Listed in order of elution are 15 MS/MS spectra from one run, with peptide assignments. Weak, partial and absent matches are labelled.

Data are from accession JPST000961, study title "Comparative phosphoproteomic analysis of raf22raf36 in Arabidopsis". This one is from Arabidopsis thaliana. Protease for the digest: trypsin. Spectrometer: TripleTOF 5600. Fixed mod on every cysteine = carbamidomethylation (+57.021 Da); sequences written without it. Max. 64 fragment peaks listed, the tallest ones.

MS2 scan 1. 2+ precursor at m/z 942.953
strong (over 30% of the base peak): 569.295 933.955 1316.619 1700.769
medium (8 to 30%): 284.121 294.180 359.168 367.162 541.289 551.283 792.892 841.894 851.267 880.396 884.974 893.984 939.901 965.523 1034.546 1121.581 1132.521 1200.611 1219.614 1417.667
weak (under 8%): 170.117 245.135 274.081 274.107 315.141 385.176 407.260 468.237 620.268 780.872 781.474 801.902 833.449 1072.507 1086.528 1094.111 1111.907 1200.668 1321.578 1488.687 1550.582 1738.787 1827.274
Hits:
1. IAPDATPSS(ph)PSSSLSLFK (95%)
Calculated monoisotopic mass: 1883.8918 Da | Intensity explained: 62% | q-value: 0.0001
Matched peaks:
int(APD): 284.121
y2: 294.180
y3: 407.260
b5: 468.237
b6-H2O: 551.283
b6: 569.295
y16-H3PO4++: 801.902
y16-H2O++: 841.894
prec-H2O++: 933.955
y9: 965.523
y10-H3PO4: 1034.546
y11-H3PO4: 1121.581
y10: 1132.521
y12: 1316.619
y13: 1417.667
y14: 1488.687
y16: 1700.769
b17: 1738.787

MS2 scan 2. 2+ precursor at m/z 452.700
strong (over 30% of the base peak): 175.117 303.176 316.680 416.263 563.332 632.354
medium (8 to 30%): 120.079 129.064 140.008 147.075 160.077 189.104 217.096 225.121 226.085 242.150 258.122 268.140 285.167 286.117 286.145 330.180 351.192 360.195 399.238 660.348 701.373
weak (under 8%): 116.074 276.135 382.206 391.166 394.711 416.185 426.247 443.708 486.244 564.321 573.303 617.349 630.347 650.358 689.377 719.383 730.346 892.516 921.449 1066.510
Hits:
1. SSS(ph)FLQR (50%)
2. SS(ph)SFLQR (45%)
Matched peaks, taking the likeliest candidate:
imm F: 120.079
a2: 147.075
y1: 175.117
int(LQ): 242.150
y2-H2O: 285.167
y2: 303.176
y5-H3PO4++: 316.680
y6-H3PO4++: 360.195
b4-H3PO4: 391.166
y3-NH3: 399.238
y3: 416.263
y4: 563.332
y5-H3PO4: 632.354
y6-H3PO4: 719.383

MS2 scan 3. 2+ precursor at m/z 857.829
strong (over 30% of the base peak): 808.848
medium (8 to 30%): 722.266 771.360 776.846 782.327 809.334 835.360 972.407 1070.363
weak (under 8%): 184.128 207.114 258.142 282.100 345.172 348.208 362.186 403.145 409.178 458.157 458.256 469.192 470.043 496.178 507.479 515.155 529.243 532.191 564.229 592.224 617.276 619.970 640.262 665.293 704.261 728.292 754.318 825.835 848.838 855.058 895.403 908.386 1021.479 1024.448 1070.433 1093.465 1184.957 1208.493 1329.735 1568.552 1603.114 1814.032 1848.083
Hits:
1. ASEDELHLES(ph)DM(ox)DK (99%)
Calculated monoisotopic mass: 1713.6441 Da | Intensity explained: 53% | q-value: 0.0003
Matched peaks:
b4: 403.145
y3: 409.178
y7-H2O++: 458.157
b5: 532.191
y11-H3PO4++: 665.293
y6-H3PO4: 722.266
b7: 782.327
prec-H3PO4++: 808.848
y7-H3PO4: 835.360
prec-H2O++: 848.838
b8: 895.403
y8-H3PO4: 972.407
b9: 1024.448
b10-H3PO4: 1093.465
b11-H3PO4: 1208.493
b13: 1568.552

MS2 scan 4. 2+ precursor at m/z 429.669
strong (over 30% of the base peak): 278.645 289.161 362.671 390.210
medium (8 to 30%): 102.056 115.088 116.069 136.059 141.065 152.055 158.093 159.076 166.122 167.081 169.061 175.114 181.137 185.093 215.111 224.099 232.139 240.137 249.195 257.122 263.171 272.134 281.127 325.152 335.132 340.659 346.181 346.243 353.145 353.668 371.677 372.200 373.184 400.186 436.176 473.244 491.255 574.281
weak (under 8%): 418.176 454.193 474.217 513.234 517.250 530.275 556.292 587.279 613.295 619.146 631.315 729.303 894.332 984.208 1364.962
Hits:
1. EGT(ph)TTGGR (85%)
Calculated monoisotopic mass: 857.3280 Da | Intensity explained: 44% | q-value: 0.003
Matched peaks:
a1: 102.056
y1-NH3: 158.093
a2: 159.076
b2-H2O: 169.061
y2-NH3: 215.111
y2: 232.139
y3-NH3: 272.134
y3: 289.161
y4-H2O: 372.200
y4-NH3: 373.184
y4: 390.210
y5-H2O: 473.244
y5: 491.255
y7-H3PO4: 631.315

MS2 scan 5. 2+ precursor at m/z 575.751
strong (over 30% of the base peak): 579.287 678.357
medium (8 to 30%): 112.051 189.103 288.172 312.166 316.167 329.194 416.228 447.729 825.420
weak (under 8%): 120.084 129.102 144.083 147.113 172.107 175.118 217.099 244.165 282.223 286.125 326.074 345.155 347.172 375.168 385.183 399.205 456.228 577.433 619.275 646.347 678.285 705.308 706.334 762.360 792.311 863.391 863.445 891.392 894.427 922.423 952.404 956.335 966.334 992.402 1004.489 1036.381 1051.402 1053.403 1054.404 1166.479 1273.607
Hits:
1. ASS(ph)FVYSPGR (65%)
2. AS(ph)SFVYSPGR (35%)
Matched peaks, taking the likeliest candidate:
y1: 175.118
y3-NH3: 312.166
b3: 326.074
y3: 329.194
b4-H3PO4: 375.168
y4: 416.228
y8-H3PO4++: 447.729
y5: 579.287
y6: 678.357
y7: 825.420

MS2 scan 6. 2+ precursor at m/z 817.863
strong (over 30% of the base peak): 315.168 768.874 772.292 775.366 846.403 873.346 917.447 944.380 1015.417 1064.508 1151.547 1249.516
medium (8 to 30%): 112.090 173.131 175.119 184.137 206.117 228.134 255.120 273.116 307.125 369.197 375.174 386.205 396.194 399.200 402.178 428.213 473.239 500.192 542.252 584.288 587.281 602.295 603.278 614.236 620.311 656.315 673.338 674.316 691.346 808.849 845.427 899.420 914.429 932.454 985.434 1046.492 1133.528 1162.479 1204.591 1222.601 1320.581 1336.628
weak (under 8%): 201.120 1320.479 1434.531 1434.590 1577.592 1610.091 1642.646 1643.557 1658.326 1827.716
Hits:
1. SLNASFAATSANSAS(ph)R (75%)
2. SLNASFAATSANS(ph)ASR (20%)
Matched peaks, taking the likeliest candidate:
a2: 173.131
y1: 175.119
b2: 201.120
int(LN): 228.134
b3: 315.168
b4: 386.205
b5: 473.239
y4: 500.192
y6-H3PO4: 587.281
b6-H2O: 602.295
b6-NH3: 603.278
y5: 614.236
b6: 620.311
b7-H2O: 673.338
b7-NH3: 674.316
b7: 691.346
prec-H3PO4++: 768.874
y7: 772.292
y8-H3PO4: 775.366
prec-H2O++: 808.849
b9-H2O: 845.427
b9-NH3: 846.403
y8: 873.346
y10-H3PO4: 917.447
b10-H2O: 932.454
y9: 944.380
y10: 1015.417
y11-H3PO4: 1064.508
y12-H3PO4: 1151.547
y11: 1162.479
y13-H3PO4: 1222.601
y12: 1249.516
y13: 1320.581
y14-H3PO4: 1336.628
y14: 1434.590

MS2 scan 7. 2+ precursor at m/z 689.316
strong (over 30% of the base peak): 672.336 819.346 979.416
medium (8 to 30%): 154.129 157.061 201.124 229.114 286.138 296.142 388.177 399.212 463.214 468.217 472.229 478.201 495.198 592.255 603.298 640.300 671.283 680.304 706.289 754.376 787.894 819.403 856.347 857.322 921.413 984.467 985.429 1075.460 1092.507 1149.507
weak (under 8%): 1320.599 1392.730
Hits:
1. DLGICLNECQR (99%)
Calculated monoisotopic mass: 1376.6177 Da | Intensity explained: 50% | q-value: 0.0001 | Source protein: Probable 3-hydroxyisobutyrate dehydrogenase-like 1, mitochondrial (At4g29120, Q9SZE1)
Matched peaks:
a2: 201.124
b2: 229.114
b3: 286.138
y3: 463.214
y4: 592.255
b6: 672.336
prec-H2O++: 680.304
y5: 706.289
y7: 979.416
b9: 1075.460
y8: 1092.507
y9: 1149.507

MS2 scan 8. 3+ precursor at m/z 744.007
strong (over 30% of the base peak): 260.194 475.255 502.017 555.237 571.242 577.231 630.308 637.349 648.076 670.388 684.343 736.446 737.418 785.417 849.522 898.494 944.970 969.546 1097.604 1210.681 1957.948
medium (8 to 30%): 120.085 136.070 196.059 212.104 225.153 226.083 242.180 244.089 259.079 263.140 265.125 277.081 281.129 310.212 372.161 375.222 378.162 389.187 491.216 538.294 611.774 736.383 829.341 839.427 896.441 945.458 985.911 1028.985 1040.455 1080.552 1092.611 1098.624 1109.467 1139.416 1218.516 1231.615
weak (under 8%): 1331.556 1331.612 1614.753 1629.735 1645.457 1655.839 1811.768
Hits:
1. SSS(ph)PNEDRGENQLVVYDLK (55%)
2. S(ph)SSPNEDRGENQLVVYDLK (25%)
3. SS(ph)SPNEDRGENQLVVYDLK (15%)
Matched peaks, taking the likeliest candidate:
b3-H3PO4: 244.089
y2: 260.194
y3: 375.222
y4: 538.294
y5: 637.349
y14++: 839.427
y7: 849.522
y15++: 896.441
y16++: 944.970
b17++: 985.911
b10: 1139.416
y17-H3PO4: 1957.948

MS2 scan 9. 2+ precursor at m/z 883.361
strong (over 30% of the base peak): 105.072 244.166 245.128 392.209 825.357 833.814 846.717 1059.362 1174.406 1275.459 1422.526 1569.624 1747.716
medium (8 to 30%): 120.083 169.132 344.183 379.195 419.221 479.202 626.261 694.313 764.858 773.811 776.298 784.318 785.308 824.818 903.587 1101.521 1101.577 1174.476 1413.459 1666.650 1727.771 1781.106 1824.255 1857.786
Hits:
1. VPFFTDDEESSST(ph)PK (35%)
2. VPFFTDDEESS(ph)STPK (20%)
3. VPFFTDDEES(ph)SSTPK (20%)
4. VPFFTDDEESSS(ph)TPK (15%)
Matched peaks, taking the likeliest candidate:
imm F: 120.083
a2: 169.132
y2: 244.166
int(PF): 245.128
y13-H2O++: 776.298
y13++: 785.308
y14-H2O++: 824.818
y14++: 833.814
y10: 1174.406
y11: 1275.459
y12: 1422.526
y13: 1569.624
y14: 1666.650

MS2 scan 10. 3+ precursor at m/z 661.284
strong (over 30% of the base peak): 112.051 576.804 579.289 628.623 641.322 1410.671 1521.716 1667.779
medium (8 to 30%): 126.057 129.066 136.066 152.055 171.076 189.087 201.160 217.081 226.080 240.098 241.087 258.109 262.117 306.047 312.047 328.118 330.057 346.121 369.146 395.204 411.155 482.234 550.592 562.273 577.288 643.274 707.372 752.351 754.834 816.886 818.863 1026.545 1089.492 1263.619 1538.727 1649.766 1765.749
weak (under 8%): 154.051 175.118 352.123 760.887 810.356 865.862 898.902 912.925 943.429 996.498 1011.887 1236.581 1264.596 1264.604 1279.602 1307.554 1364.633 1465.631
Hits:
1. SEEQEEGS(ph)YRKPSYGR (99%)
Calculated monoisotopic mass: 1980.8215 Da | Intensity explained: 56% | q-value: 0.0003 | Source protein: Uncharacterized protein At5g39570 (At5g39570, Q9FKA5)
Matched peaks:
y1: 175.118
a2: 189.087
b2: 217.081
int(EQ-H2O): 240.098
int(EQ): 258.109
b3-H2O: 328.118
b3: 346.121
y3: 395.204
y4: 482.234
y10-H3PO4++: 576.804
y5: 579.289
prec-H3PO4+++: 628.623
y11-H3PO4++: 641.322
y6: 707.372
y12++: 754.834
y13-NH3++: 810.356
y13++: 818.863
y15-H3PO4++: 898.902
y8: 1026.545
y12-H3PO4: 1410.671
y13-H3PO4: 1538.727
y14-H3PO4: 1667.779
y14: 1765.749

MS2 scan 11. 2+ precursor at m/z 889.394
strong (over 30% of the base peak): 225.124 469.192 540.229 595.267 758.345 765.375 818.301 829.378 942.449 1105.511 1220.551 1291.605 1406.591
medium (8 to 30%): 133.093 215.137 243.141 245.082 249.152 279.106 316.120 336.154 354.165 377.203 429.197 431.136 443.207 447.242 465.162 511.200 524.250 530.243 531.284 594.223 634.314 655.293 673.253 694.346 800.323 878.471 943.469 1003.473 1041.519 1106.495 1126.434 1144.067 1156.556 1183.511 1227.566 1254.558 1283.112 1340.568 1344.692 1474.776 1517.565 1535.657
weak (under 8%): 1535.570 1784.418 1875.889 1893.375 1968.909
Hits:
1. ELEDADYLAYAM(ox)ETK (99%)
Calculated monoisotopic mass: 1776.7764 Da | Intensity explained: 61% | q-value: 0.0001
Matched peaks:
a2: 215.137
b2-H2O: 225.124
b3-H2O: 354.165
y3: 377.203
int(LEDA): 429.197
int(DADY): 465.162
b4-H2O: 469.192
b5-H2O: 540.229
y5: 595.267
y6: 758.345
y7-CH4SO: 765.375
y7: 829.378
y8: 942.449
y9-CH4SO: 1041.519
y9: 1105.511
y10-CH4SO: 1156.556
b10: 1183.511
y10: 1220.551
b11: 1254.558
y11: 1291.605
y12: 1406.591
y13: 1535.657

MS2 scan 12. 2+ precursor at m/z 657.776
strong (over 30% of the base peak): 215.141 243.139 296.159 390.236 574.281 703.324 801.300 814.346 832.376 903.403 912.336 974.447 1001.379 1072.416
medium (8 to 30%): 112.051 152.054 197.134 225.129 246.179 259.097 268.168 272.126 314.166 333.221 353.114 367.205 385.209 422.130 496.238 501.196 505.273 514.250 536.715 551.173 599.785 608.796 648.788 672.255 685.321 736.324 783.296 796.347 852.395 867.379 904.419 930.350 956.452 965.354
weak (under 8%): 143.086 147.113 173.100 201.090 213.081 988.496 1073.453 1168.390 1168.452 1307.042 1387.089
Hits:
1. ELAAEES(ph)DGSVK (90%)
2. ELAAEESDGS(ph)VK (10%)
Calculated monoisotopic mass: 1313.5388 Da | Intensity explained: 68% | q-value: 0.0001
Matched peaks, taking the likeliest candidate:
y1: 147.113
a2: 215.141
y2: 246.179
int(AAE): 272.126
b3-H2O: 296.159
b3: 314.166
b4: 385.209
y4: 390.236
b5-H2O: 496.238
y9++: 501.196
b5: 514.250
y10++: 536.715
y6-H3PO4: 574.281
prec-H3PO4++: 608.796
y6: 672.255
y7-H3PO4: 703.324
y7-H2O: 783.296
y7: 801.300
y8-H3PO4: 832.376
y9-H3PO4: 903.403
y8-H2O: 912.336
y8: 930.350
y10-H3PO4: 974.447
y9: 1001.379
y10: 1072.416
b11: 1168.452

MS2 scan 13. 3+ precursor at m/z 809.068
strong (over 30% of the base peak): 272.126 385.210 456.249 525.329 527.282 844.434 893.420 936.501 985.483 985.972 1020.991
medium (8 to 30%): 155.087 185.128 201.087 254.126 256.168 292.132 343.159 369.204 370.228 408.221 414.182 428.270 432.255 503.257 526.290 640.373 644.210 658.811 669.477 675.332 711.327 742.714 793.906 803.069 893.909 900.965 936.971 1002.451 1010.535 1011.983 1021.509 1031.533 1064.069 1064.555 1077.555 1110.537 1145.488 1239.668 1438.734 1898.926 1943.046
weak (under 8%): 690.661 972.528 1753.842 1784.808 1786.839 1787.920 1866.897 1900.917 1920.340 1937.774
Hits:
1. AEALAALTSAFNSSPSSKS(ph)PPRR (40%)
2. AEALAALTSAFNSS(ph)PSSKSPPRR (20%)
3. AEALAALTS(ph)AFNSSPSSKSPPRR (10%)
4. AEALAALTSAFNSSPSS(ph)KSPPRR (10%)
Matched peaks, taking the likeliest candidate:
int(AL): 185.128
b2: 201.087
int(ALA): 256.168
b3: 272.126
b4: 385.210
y3: 428.270
b5: 456.249
y4: 525.329
b6: 527.282
b7: 640.373
y15-H3PO4++: 793.906
prec-H2O+++: 803.069
y16-H3PO4++: 844.434
y16++: 893.420
y17-H3PO4++: 900.965
y18-H3PO4++: 936.501
y18++: 985.483
y19-H2O++: 1011.983
y19++: 1020.991
y21-H3PO4++: 1064.069
y20++: 1077.555
y17: 1898.926
y19-H3PO4: 1943.046

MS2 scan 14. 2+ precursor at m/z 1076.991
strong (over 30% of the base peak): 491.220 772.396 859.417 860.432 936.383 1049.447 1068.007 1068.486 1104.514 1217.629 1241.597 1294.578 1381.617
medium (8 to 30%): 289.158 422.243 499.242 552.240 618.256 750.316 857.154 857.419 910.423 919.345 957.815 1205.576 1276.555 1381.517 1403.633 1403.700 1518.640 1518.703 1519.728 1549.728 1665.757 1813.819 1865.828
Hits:
1. NPEFFDGEISSASPALSDNR (90%)
Calculated monoisotopic mass: 2151.9709 Da | Intensity explained: 66% | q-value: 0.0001
Matched peaks:
y2: 289.158
y4: 491.220
b5-NH3: 618.256
b6: 750.316
y7: 772.396
y8: 859.417
b8-NH3: 919.345
b8: 936.383
b9: 1049.447
prec-H2O++: 1068.007
prec-NH3++: 1068.486
y11: 1104.514
y12: 1217.629
b12-H2O: 1276.555
b12: 1294.578
b13: 1381.617
y14: 1403.700
y15: 1518.703
y16: 1665.757

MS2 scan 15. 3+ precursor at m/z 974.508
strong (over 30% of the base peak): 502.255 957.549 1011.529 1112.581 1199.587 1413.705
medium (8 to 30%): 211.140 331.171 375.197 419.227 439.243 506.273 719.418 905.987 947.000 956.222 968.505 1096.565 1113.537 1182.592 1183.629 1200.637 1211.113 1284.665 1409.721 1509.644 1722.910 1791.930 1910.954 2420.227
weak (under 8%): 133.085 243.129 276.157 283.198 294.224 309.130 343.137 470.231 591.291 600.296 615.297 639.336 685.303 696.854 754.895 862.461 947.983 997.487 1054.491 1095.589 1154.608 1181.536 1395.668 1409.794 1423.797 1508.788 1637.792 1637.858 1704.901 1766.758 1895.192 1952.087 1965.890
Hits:
1. KPEDSQVVNTTPLVETATPIADIPEEK (99%)
Calculated monoisotopic mass: 2920.4917 Da | Intensity explained: 64% | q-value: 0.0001
Matched peaks:
y2: 276.157
b4: 470.231
y4: 502.255
y9++: 506.273
b11-H2O++: 591.291
b11++: 600.296
b6: 685.303
b13-NH3++: 696.854
b14++: 754.895
b18-H2O++: 947.000
prec-H2O+++: 968.505
b9: 997.487
y9: 1011.529
b21++: 1096.565
y10: 1112.581
y11: 1183.629
b11: 1199.587
y12: 1284.665
b13: 1409.721
y13: 1413.705
b14: 1508.788
b15: 1637.858
y16-H2O: 1704.901
y16: 1722.910
b17-H2O: 1791.930
b18: 1910.954
b23: 2420.227